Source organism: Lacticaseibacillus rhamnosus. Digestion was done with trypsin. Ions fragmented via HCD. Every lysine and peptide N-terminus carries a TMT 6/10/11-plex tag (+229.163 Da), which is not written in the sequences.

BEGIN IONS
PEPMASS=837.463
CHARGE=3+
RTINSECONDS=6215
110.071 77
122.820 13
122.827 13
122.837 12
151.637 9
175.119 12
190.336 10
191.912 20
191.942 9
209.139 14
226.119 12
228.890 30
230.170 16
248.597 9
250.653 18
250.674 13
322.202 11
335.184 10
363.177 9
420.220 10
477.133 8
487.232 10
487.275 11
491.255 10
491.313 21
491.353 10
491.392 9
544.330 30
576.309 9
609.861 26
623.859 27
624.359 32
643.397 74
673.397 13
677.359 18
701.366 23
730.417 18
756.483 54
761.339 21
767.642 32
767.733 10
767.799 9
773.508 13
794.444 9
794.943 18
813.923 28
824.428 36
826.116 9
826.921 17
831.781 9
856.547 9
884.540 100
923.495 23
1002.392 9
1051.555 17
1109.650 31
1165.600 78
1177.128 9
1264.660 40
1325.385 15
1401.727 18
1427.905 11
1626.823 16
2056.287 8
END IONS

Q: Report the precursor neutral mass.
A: 2509.367 Da, found by subtracting 1.00728 from the m/z and multiplying the difference by 3.

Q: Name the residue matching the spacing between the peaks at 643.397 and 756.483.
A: That is a gap of 113.086, so it matches leucine or isoleucine (L/I) (residue mass 113.084).

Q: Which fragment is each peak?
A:
m/z 175.119: y1+
m/z 420.220: y4+
m/z 576.309: y6+
m/z 677.359: y7+
m/z 824.428: y8+
m/z 923.495: y9+
m/z 1051.555: y10+
m/z 1165.600: y11+
m/z 1264.660: y12+
m/z 1401.727: y13+
m/z 701.366: y13++
m/z 1626.823: y15+
m/z 813.923: y15++
m/z 544.330: b3+
m/z 643.397: b4+
m/z 756.483: b5+
m/z 884.540: b6+
m/z 1109.650: b8+
m/z 623.859: b9++
m/z 673.397: b10++
m/z 730.417: b11++
m/z 794.444: b12++
m/z 856.547: a6+
m/z 831.781: prec-NH3+++
m/z 226.119: internal QP
m/z 363.177: internal PQH
m/z 110.071: imm(H)
m/z 230.170: intact tag
m/z 624.359: b9++ isotope

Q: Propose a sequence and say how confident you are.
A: VSQVLQPQHVNQVFTGVGTSR [99%]

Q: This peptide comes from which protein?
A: 2-dehydro-3-deoxyphosphooctonate aldolase (BWR10_13250, A0A807RRU4), residues 83 to 103; the same sequence is also encoded elsewhere (other genes: 3).